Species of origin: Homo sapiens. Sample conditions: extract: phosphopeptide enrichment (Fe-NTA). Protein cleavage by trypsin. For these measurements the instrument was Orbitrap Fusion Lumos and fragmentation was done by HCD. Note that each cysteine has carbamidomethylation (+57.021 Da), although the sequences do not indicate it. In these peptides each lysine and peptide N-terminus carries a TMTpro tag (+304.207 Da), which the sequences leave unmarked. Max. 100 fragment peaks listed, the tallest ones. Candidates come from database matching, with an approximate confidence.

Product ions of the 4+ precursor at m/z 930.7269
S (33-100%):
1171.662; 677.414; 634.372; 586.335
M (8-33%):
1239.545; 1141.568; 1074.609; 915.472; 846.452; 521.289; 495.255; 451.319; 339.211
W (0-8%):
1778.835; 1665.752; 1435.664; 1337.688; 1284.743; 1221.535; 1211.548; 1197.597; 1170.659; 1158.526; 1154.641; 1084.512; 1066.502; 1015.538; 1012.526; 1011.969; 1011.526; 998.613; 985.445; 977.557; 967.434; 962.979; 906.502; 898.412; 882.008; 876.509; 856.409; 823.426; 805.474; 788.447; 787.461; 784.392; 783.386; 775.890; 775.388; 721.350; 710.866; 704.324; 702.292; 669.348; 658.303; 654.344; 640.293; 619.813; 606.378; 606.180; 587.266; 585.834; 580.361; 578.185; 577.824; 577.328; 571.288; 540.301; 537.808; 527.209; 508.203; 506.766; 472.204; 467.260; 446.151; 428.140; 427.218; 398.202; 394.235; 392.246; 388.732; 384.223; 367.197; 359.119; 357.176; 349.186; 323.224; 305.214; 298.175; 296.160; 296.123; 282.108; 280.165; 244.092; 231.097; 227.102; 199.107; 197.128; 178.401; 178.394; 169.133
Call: SELPDS[Phospho]PEPVTEINEDSVLIPPTAQPEK - 0.99
PTMs: phosphorylation on S6; Elemental formula: C148[13C]14H262N33[15N]4O59P; Calculated mass: 3718.8727 Da; Mass error: +1.5 ppm; Share of listed intensity explained: 79%; Cleavages seen: 17 of 27; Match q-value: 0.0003; Protein: Partner and localizer of BRCA2 (PALB2, Q86YC2); Residues: 204-231; Protein's organism: Homo sapiens
Peaks accounted for:
internal PV-CO	169.133
internal PV	197.128
internal PT	199.107
internal PE	227.102
internal TE	231.097
internal NE	244.092
internal PVT-H2O	280.165
internal PPT	296.160
internal PVT	298.175
cleaved tag	305.214
y3(2+)	339.211
internal EIN	357.176
internal NED	359.119
internal PPTA	367.197
b1	392.246
y4-H2O(2+)	394.235
internal PTAQ	398.202
internal EPVT	427.218
internal NEDS	446.151
y1	451.319
internal INED	472.204
internal PPTAQ	495.255
b2	521.289
y7(2+)	537.808
internal PVTEI	540.301
y8-H2O(2+)	577.328
y8-NH3(2+)	577.824
y2	580.361
y8(2+)	586.335
internal PDS[Phospho]PE	606.180
a3	606.378
b3	634.372
internal PVTEIN	654.344
y3	677.414
y4-H2O	787.461
y4-NH3	788.447
y4	805.474
b5	846.452
y5	876.509
b6-H3PO4	915.472
y6	977.557
b7-H3PO4	1012.526
y7	1074.609
b8-H3PO4	1141.568
y8-NH3	1154.641
y8	1171.662
a8	1211.548
b8-H2O	1221.535
b8	1239.545
y9	1284.743
b10-H3PO4	1337.688
b10	1435.664
b12	1665.752
b13	1778.835